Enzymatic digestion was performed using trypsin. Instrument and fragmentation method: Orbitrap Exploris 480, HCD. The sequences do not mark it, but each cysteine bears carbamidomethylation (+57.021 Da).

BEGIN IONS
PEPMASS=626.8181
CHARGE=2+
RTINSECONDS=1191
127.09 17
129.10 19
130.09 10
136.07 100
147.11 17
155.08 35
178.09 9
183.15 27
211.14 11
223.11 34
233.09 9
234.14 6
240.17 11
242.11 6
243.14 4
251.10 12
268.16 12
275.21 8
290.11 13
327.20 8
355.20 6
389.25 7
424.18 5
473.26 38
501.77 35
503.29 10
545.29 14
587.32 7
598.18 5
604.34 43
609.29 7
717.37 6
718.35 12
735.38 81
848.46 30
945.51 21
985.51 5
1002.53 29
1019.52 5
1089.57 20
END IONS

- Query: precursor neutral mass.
  Mass (neutral) 1251.622 Da, computed as (m/z − 1.00728) × 2.

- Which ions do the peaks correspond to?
  y1 +K: 147.11
y2 +K: 275.21
y3 +N: 389.25
y4 +N: 503.29
y5 +T: 604.34
y6 +M: 735.38
y7 +I: 848.46
y8 +P: 945.51
y8++: 473.26
y9 +G: 1002.53
y9++: 501.77
y10 +S: 1089.57
y10++: 545.29
b2 +YS: 251.10
y1-H2O: 129.10
y1-NH3: 130.09
y6-H2O: 717.37
y6-NH3: 718.35
y9-NH3: 985.51
b2-H2O: 233.09
b3-H2O: 290.11
a2: 223.11
int GP-CO: 127.09
int GP: 155.08
int PI-CO: 183.15
int PI: 211.14
int SGP: 242.11
int NK: 243.14
int GPI: 268.16
int SGPI: 355.20
Y immonium: 136.07

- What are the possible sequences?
  YSGPIMTNNKK, 99%

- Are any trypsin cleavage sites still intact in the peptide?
  1 missed: after K10.

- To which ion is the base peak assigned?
  You are looking at Y immonium at m/z 136.07, which corresponds to the immonium ion of tyrosine.

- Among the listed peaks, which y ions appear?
  y1, y2, y3, y4, y5, y6, y7, y8, y9 and y10.